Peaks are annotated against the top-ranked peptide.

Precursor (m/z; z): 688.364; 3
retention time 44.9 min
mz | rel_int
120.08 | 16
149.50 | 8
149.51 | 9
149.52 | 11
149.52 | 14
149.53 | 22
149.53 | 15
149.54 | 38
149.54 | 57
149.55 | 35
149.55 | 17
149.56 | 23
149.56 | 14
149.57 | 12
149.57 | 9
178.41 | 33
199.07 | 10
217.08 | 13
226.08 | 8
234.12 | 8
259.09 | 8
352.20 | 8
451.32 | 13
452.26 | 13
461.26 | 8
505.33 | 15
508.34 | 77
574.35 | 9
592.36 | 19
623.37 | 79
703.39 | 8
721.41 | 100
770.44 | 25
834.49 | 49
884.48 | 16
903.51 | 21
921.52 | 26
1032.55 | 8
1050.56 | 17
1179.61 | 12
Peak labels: 451.32 [y1]; 508.34 [y2]; 623.37 [y3]; 770.44 [y4]; 884.48 [y5]; 505.33 [b2]; 592.36 [b3]; 721.41 [b4]; 834.49 [b5]; 921.52 [b6]; 1050.56 [b7]; 1179.61 [b8]; 574.35 [b3-H2O]; 703.39 [b4-H2O]; 903.51 [b6-H2O]; 1032.55 [b7-H2O]; 199.07 [int SE-H2O]; 217.08 [int SE]; 259.09 [int EE]; 120.08 [immonium F]
Suggested sequence: [TMTpro]-SLSELSEENFDGK[TMTpro]
Estimated confidence: 0.99
Source protein: Protein transport protein Sec16A (SEC16A, O15027) | Position in protein: 2037-2049 | Protein's organism: Homo sapiens | Neutral mass: 2062.070 Da | Peptide ends: one end was not made by the enzyme | Order not fixed by the main ion series: S1-L2

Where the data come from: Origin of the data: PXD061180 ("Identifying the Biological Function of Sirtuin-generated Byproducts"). Derived from Homo sapiens. HCT116 NP-40 lysates treated 30 min with 1 mM metabolite or water, heated 48-58 °C, soluble fraction pooled, SP3 trypsin/LysC digestion, TMTpro labelling, basic RP fractionation (12 fractions), nanoLC-MS/MS on Orbitrap Fusion Lumos, HCD MS2. Protease used: trypsin. Setup: Orbitrap Fusion Lumos, HCD.